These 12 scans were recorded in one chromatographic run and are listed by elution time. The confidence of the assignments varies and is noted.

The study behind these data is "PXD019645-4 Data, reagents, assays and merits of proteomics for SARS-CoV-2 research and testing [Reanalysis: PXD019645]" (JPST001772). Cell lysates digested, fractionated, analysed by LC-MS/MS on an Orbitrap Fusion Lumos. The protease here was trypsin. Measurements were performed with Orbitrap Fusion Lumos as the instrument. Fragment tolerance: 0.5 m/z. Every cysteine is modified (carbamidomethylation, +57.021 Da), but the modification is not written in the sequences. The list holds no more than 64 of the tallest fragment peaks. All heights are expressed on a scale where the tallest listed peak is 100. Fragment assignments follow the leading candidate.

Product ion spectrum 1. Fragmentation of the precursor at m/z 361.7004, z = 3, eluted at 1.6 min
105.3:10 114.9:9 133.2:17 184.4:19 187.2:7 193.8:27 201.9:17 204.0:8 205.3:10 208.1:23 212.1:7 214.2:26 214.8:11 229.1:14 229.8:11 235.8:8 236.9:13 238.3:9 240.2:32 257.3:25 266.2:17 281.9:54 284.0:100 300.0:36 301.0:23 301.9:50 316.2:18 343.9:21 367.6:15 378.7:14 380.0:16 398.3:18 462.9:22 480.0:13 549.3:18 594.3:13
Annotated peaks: nothing assigned
Top hit: none found

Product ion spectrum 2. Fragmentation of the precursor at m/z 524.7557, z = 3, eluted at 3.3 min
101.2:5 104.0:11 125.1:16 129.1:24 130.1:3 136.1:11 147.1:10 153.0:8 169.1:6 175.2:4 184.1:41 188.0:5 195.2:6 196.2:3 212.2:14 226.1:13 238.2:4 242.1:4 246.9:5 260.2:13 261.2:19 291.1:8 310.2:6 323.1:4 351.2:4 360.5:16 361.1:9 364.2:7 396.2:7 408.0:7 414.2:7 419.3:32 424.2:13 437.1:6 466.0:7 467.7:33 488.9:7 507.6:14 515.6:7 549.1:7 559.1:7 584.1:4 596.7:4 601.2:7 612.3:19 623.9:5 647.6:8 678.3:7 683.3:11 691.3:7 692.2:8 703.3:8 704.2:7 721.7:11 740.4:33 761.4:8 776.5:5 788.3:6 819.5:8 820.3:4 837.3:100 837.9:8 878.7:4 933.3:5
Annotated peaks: nothing assigned
Top hit: unassigned

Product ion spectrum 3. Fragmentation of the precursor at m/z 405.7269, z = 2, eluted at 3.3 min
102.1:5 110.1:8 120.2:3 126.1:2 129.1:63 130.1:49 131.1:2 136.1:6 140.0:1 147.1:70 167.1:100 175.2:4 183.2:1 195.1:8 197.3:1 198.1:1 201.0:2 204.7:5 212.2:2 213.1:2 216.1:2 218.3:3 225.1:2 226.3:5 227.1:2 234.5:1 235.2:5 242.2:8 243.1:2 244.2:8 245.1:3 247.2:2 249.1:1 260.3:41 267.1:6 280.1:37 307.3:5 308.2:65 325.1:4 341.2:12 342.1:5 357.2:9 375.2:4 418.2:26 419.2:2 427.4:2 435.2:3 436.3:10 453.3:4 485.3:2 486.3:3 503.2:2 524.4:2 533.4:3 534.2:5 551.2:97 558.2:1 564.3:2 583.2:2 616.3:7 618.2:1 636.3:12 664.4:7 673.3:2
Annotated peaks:
mz,ion
110.1,immonium H
129.1,y1-H2O
147.1,y1
242.2,y2-H2O
260.3,y2
280.1,a3
308.2,b3
357.2,y3-H2O
375.2,y3
418.2,b4-H2O
436.3,b4
486.3,y4-NH3
534.2,b5-NH3
551.2,b5
636.3,a6
664.4,b6
Top hit: LHGQDLK
Confidence in the match: low

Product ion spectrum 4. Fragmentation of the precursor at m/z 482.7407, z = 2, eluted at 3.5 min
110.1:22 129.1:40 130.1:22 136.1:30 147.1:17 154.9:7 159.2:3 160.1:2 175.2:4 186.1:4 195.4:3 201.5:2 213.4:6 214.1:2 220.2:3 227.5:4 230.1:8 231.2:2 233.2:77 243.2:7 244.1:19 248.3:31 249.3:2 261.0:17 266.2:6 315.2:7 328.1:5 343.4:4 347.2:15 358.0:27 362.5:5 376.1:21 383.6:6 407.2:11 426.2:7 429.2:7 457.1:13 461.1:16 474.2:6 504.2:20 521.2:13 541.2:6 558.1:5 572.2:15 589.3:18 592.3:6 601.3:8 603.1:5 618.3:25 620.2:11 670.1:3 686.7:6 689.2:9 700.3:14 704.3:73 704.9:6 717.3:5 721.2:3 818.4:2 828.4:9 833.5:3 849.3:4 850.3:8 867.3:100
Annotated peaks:
mz,ion
129.1,y1-H2O
147.1,y1
186.1,y2-H2O
233.2,b2
243.2,y3-H2O
244.1,y3-NH3
261.0,y3
407.2,b4
461.1,y5
504.2,b5
541.2,y6-NH3
603.1,b6
704.3,b7
818.4,b9
833.5,y9
Top hit: MTSSPVTGGK
Confidence in the match: moderate

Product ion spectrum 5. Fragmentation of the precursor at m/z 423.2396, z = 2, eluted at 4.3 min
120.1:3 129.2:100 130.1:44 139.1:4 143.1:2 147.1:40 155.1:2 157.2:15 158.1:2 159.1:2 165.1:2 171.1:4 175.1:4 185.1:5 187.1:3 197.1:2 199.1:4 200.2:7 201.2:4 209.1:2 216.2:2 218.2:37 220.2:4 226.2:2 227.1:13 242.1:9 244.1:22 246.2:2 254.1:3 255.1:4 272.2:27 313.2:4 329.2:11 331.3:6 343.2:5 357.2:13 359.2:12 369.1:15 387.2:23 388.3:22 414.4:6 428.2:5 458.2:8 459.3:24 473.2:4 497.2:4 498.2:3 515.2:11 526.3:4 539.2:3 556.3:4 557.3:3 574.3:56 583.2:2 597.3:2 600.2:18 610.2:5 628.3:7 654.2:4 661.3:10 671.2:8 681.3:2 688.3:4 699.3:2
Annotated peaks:
mz,ion
129.2,y1-H2O
147.1,y1
175.1,b2
200.2,y2-H2O
218.2,y2
244.1,a3
254.1,b3-H2O
272.2,b3
331.3,y3
359.2,b4
388.3,y4
458.2,b5
497.2,b6-H2O
515.2,b6
556.3,y6-H2O
574.3,y6
610.2,b7-H2O
628.3,b7
699.3,b8
Top hit: SSPSVGLAK
Confidence in the match: low
Also possible: SSSPVGLAK [very low]
The order of two neighbouring residues is in doubt.

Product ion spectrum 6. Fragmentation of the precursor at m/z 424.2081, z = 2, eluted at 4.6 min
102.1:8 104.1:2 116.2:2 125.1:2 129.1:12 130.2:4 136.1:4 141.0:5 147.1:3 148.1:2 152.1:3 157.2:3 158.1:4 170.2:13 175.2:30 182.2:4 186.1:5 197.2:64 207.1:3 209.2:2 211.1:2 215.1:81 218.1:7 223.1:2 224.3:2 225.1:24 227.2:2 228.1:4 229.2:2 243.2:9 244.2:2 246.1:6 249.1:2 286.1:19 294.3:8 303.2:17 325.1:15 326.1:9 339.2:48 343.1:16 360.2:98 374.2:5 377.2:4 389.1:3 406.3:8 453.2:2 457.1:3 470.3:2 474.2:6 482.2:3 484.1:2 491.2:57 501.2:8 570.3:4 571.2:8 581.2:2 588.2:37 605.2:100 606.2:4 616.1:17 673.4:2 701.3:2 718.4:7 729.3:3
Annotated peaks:
mz,ion
102.1,a1
104.1,immonium M
157.2,y1-H2O
158.1,y1-NH3
175.2,y1
215.1,a2
225.1,b2-H2O
243.2,b2
286.1,y2-NH3
303.2,y2
339.2,b3-H2O
343.1,y3-NH3
360.2,y3
470.3,b4-H2O
474.2,y4-NH3
491.2,y4
605.2,y5
606.2,y5 iso1
673.4,b6
718.4,y6
Top hit: ELNMGQR
Confidence in the match: high

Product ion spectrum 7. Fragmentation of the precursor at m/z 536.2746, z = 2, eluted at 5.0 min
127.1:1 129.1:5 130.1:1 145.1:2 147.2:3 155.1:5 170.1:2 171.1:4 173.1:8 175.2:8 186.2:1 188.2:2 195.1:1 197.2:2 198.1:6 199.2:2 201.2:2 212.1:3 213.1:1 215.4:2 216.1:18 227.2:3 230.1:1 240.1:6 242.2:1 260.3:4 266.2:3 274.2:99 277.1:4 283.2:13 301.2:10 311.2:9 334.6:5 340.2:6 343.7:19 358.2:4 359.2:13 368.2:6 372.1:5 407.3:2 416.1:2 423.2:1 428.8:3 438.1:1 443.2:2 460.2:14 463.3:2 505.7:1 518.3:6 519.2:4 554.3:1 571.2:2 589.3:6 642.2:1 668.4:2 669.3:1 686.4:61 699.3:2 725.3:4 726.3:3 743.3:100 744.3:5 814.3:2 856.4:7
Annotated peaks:
mz,ion
129.1,b2
175.2,y1
188.2,a3
198.1,b3-H2O
216.1,b3
301.2,a4
311.2,b4-H2O
343.7,y6²⁺
359.2,y3
368.2,b5-H2O
428.8,y8²⁺
460.2,y4
571.2,y5-H2O
589.3,y5
686.4,y6
725.3,y7-H2O
743.3,y7
744.3,y7 iso1
856.4,y8
Top hit: AGSLGPETPSR
Confidence in the match: very high

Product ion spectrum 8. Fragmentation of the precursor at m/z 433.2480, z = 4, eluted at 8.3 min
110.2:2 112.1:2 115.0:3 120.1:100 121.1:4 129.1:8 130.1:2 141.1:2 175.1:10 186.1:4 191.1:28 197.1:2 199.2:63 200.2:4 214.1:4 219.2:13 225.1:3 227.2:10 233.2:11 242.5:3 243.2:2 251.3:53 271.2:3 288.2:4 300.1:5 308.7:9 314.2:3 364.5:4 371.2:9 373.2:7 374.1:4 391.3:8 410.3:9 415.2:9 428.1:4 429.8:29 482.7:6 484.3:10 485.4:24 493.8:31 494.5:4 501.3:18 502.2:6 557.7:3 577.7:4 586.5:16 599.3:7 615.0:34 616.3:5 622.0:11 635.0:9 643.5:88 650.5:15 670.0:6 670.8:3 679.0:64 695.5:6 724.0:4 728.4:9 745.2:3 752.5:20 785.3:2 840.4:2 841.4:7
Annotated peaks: nothing assigned
Top hit: unidentified

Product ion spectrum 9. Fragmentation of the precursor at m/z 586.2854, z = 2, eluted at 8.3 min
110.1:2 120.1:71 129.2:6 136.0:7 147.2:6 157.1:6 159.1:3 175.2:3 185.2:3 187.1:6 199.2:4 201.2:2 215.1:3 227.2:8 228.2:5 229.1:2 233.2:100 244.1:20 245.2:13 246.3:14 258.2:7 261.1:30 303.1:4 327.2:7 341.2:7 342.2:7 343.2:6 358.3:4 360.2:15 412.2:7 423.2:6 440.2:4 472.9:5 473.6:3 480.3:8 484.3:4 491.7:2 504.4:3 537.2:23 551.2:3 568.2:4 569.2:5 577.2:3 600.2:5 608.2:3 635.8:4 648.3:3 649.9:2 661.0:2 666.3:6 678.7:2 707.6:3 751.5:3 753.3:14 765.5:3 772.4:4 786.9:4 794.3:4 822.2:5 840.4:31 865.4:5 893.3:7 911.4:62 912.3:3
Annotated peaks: nothing assigned
Top hit: unassigned

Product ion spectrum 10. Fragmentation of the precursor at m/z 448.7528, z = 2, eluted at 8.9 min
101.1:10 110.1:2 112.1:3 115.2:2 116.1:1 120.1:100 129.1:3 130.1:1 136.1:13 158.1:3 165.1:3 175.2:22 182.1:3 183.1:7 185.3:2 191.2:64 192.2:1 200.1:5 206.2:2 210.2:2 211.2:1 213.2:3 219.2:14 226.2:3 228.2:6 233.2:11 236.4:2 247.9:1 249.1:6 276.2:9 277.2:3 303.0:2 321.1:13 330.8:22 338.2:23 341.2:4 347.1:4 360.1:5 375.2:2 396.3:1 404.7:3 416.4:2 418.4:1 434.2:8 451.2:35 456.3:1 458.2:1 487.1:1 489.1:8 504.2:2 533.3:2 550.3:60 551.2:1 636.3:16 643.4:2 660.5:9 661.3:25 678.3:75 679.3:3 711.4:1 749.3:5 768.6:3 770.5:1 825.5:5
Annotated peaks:
mz,ion
120.1,immonium F
136.1,immonium Y
158.1,y1-NH3
175.2,y1
191.2,a2
219.2,b2
276.2,y4²⁺
321.1,y2-NH3
338.2,y2
347.1,b3
434.2,y3-NH3
451.2,y3
533.3,y4-NH3
550.3,y4
551.2,y4 iso1
661.3,y5-NH3
678.3,y5
679.3,y5 iso1
825.5,y6
Top hit: AFQVLYR
Confidence in the match: high

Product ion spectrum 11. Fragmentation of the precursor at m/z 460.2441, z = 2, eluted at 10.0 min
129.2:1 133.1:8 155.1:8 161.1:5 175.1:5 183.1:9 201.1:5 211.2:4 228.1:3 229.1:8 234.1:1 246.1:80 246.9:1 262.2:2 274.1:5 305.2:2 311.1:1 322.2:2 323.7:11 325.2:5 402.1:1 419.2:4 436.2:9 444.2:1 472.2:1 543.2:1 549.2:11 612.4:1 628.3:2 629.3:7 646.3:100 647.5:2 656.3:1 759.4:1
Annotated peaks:
mz,ion
133.1,a1
175.1,y1
246.1,a2
274.1,b2
322.2,y2
323.7,y5²⁺
419.2,y3-NH3
436.2,y3
549.2,y4
629.3,y5-NH3
646.3,y5
647.5,y5 iso1
Top hit: CLPLNFR
Confidence in the match: high

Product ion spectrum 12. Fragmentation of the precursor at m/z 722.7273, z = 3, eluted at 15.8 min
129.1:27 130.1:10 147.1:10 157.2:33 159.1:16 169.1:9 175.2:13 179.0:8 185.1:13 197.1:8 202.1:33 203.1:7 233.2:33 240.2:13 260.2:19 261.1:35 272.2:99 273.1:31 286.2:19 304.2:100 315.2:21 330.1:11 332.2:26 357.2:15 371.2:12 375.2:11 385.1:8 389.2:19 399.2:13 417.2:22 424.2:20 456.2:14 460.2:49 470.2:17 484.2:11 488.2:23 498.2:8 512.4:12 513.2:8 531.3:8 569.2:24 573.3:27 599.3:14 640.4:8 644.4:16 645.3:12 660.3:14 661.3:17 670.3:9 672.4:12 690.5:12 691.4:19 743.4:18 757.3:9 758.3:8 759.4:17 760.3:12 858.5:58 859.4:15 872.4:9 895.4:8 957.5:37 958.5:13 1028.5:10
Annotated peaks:
mz,ion
157.2,y1-H2O
159.1,immonium W
175.2,y1
179.0,b3²⁺
286.2,y2-H2O
304.2,y2
357.2,b3
399.2,y3-H2O
417.2,y3
512.4,b8²⁺
531.3,y4
569.2,b9²⁺
660.3,y5
691.4,b6-H2O
759.4,y6
872.4,y7
895.4,b7
Top hit: ENIRPVWQLASLVENIER
Confidence in the match: very high